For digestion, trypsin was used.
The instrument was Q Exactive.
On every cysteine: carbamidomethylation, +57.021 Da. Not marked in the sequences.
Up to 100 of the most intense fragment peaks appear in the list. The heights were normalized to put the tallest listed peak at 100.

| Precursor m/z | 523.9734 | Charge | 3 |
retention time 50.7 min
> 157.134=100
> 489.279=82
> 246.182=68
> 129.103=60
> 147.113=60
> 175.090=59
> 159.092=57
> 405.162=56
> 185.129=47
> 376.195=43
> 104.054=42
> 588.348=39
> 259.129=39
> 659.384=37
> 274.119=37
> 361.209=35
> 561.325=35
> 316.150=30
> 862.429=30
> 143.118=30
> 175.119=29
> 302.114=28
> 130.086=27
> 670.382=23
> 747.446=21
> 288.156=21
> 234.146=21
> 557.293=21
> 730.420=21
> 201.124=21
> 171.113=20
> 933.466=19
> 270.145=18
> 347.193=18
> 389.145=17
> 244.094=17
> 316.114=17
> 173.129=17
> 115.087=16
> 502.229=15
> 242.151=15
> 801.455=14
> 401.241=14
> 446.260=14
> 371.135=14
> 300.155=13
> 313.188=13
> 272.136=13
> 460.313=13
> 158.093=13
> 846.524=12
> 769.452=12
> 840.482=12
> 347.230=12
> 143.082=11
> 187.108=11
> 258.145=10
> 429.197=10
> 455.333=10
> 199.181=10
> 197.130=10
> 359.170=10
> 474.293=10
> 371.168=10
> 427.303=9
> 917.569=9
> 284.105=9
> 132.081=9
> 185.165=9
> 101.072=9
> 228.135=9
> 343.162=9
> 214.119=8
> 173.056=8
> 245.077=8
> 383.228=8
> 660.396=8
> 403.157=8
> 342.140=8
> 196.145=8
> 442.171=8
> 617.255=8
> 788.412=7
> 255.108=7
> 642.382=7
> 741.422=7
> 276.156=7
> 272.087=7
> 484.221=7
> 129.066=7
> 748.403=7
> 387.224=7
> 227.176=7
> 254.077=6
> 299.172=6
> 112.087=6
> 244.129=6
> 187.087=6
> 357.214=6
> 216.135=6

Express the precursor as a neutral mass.
Taking the proton mass 1.00728 off the m/z and then multiplying by 3 gives 1568.898 Da.

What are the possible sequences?
IKDEALVAAAVLSNR
Estimated probability: 99%

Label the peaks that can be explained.
112.087 imm(R-NH3)
158.093 y1-NH3
175.119 y1
214.119 int AAA
242.151 int VAA
270.145 b5-H2O++
272.136 y2-NH3
313.188 int VAAA
316.114 int DEA
357.214 b3
359.170 y3-NH3
376.195 y3
429.197 int DEAL
489.279 y4
557.293 b5
588.348 y5
642.382 a6
659.384 y6
670.382 b6
730.420 y7
769.452 b7
801.455 y8
840.482 b8
Further peaks fit a co-eluting peptide: LADWSIDVK/2 at m/z 523.78, with y1 147.113, b2 185.129, y2 246.182, b3 300.155, y3 361.209, y4 474.293, y5 561.325, y7 862.429, y8 933.466